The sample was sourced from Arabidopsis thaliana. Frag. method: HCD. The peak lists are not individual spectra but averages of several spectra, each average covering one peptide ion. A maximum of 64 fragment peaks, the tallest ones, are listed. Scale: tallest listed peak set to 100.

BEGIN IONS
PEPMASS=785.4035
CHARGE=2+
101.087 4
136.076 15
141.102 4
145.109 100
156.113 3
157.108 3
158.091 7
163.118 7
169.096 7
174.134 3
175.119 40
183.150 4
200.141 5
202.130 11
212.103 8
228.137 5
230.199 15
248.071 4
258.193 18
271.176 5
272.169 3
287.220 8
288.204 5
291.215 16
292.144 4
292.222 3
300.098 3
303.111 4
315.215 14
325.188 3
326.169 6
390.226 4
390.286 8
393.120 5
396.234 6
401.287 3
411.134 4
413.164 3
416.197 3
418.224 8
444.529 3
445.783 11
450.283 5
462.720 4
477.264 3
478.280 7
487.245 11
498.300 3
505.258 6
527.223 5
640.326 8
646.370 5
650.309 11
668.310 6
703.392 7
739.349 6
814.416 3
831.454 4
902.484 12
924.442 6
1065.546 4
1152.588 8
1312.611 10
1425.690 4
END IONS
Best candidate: (+144.10)-IC(+57.02)SYAQGMNLLR (confidence 0.50); else (+144.10)-IC(+57.02)SYAQGMNLIR (confidence 0.50)
Peaks accounted for (top candidate):
175.119  y1
288.204  y2
401.287  y3
646.370  y5
703.392  y6
831.454  y7
902.484  y8
1065.546  y9
1152.588  y10
1312.611  y11
258.193  b1
418.224  b2
505.258  b3
668.310  b4
739.349  b5
924.442  b7
157.108  y1-18
158.091  y1-17
271.176  y2-17
498.300  y4-17
814.416  y7-17
487.245  b3-18
650.309  b4-18
230.199  a1
390.226  a2
477.264  a3
640.326  a4
200.141  int. NL-28
228.137  int. NL
248.071  int. C(+57.02)S
303.111  int. GMN
393.120  int. C(+57.02)SY-18
411.134  int. C(+57.02)SY
416.197  int. GMNL
136.076  imm Y
145.109  whole tag